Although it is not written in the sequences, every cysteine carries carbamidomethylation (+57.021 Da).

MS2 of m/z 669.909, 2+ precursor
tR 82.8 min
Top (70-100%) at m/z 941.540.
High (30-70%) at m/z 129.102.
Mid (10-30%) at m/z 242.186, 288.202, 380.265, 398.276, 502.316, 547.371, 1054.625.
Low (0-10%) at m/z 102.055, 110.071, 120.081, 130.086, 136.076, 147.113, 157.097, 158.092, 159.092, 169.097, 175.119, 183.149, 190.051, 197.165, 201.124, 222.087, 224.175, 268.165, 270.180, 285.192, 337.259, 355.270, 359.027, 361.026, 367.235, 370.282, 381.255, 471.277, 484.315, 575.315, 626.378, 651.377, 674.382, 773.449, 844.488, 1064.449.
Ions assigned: {"a1": 129.102, "b1": 157.097, "y1-NH3": 158.092, "internal PA": 169.097, "y1": 175.119, "internal VT": 201.124, "internal KL": 242.186, "b2-NH3": 268.165, "internal AVV": 270.180, "b2": 285.192, "y2": 288.202, "internal PAVV": 367.235, "a3": 370.282, "b3-H2O": 380.265, "b3": 398.276, "y9++": 471.277, "y5": 575.315, "y6": 674.382, "y7": 773.449, "y8": 844.488, "y9": 941.540, "y10": 1054.625}
Call: (carb)-LKLPAVVTADLR (very strong)
Theoretical neutral mass: 1337.8031 Da; Bond coverage: 9 of 11; Species: Homo sapiens; Precursor neutral mass: 1337.803 Da; Order not fixed by the main ion series: T8-D10

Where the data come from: Organism: Homo sapiens. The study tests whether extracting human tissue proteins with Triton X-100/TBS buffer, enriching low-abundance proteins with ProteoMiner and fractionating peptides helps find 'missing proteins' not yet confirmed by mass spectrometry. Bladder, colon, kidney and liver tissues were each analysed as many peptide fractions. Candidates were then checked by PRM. Conditions of this sample: material: liver tissue; method: LC-MS/MS, Q Exactive HF. The digesting enzyme was trypsin. Precursor fragmentation: HCD.